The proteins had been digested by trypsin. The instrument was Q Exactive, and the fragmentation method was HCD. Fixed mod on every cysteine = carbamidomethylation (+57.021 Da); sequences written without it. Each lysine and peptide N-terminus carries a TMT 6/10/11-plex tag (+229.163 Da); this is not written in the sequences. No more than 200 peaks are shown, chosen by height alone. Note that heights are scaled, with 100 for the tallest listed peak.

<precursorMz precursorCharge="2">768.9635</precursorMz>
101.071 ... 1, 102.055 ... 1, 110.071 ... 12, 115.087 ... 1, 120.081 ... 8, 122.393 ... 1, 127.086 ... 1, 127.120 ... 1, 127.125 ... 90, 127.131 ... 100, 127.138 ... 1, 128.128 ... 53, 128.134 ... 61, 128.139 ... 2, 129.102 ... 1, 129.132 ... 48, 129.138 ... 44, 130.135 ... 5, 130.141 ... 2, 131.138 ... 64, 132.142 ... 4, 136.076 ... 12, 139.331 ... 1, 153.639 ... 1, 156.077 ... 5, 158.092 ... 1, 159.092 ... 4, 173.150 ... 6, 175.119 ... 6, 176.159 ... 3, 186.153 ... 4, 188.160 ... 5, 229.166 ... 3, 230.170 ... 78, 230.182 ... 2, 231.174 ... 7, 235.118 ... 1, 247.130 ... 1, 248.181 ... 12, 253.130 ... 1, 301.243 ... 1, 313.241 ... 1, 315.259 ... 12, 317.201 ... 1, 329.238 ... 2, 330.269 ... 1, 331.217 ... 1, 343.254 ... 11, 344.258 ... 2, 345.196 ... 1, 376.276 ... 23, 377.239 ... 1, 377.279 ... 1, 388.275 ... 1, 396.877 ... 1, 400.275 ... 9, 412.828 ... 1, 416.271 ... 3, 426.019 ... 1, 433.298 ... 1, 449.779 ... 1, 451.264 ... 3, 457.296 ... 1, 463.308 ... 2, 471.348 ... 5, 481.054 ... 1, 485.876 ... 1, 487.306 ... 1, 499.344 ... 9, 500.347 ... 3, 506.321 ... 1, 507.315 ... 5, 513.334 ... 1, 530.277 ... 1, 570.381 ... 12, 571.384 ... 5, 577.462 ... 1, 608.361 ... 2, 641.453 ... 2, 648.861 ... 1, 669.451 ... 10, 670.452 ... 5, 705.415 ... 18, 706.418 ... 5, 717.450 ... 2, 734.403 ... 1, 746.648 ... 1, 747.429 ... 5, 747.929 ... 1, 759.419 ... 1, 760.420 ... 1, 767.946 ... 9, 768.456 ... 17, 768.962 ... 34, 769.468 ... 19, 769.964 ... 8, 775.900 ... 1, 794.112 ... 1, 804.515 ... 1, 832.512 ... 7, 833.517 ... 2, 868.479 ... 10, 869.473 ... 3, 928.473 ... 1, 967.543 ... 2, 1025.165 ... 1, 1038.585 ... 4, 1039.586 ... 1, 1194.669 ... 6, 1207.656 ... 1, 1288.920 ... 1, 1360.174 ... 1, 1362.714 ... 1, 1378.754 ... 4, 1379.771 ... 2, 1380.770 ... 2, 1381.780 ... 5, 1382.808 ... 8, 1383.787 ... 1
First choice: IGVAVYPTMK
Probability correct: 0.99
Modifications: only the fixed ones | Molecular formula: C66[13C]8H123N13[15N]2O17S | Calculated monoisotopic mass: 1535.9151 Da | Error: -1.7 ppm | Bonds covered: 9 of 9 | Residues whose order the peaks leave open: none
Fragment annotation:
mz,ion
376.276,y1+
507.315,y2+
608.361,y3+
705.415,y4+
868.479,y5+
967.543,y6+
1038.585,y7+
1194.669,y9+
343.254,b1+
400.275,b2+
499.344,b3+
570.381,b4+
669.451,b5+
832.512,b6+
315.259,a1+
471.348,a3+
641.453,a5+
804.515,a6+
768.962,precursor++
136.076,Imm-Y
230.170,cleaved tag
127.120,reporter
127.125,reporter
127.131,reporter
127.138,reporter
128.128,reporter
128.134,reporter
128.139,reporter
129.132,reporter
129.138,reporter
130.135,reporter
130.141,reporter
131.138,reporter
132.142,reporter isotope
231.174,cleaved tag isotope
344.258,b1+ isotope
377.279,y1+ isotope
500.347,b3+ isotope
571.384,b4+ isotope
670.452,b5+ isotope
706.418,y4+ isotope
769.468,precursor++ isotope
769.964,precursor++ 2nd isotope
833.517,b6+ isotope
1039.586,y7+ isotope